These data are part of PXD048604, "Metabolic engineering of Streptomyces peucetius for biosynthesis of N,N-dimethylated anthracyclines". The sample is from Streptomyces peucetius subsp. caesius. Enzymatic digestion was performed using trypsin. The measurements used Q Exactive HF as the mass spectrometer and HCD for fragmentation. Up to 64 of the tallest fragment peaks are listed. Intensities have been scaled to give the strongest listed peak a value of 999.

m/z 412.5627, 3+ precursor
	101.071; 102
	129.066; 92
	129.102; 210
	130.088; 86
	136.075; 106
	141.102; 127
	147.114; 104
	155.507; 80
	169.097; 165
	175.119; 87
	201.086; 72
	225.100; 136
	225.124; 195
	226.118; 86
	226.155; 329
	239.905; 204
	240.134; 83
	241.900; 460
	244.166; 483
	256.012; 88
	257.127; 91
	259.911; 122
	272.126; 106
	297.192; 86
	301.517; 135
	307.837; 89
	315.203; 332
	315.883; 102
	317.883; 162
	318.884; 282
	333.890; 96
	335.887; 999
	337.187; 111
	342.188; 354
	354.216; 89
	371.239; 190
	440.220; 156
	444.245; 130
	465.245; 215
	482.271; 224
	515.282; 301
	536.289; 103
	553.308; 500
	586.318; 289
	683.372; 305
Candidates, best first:
- KPQQAPAAEAPK: 0.99
Mods: none
Molecular formula: C54H90N16O17
Calculated monoisotopic mass: 1234.6670 Da
Mass error: -0.6 ppm
Precursor neutral mass: 1234.666 Da
Annotation: 553.308 b5 | 244.166 y2 | 342.188 y7^2+ | 315.203 y3 | 226.155 b2 | 683.372 y7 | 515.282 y5 | 586.318 y6 | 482.271 b4 | 465.245 b4-NH3 | 129.102 y1-H2O | 169.097 b3-NH3^2+ | 444.245 y4 | 337.187 b3-NH3 | 272.126 int. AAE | 147.114 y1 | 536.289 b5-NH3 | 101.071 immonium Q | 354.216 b3 | 297.192 y3-H2O | 226.118 int. PQ | 130.088 y1-NH3 | 240.134 int. APA | 201.086 int. AE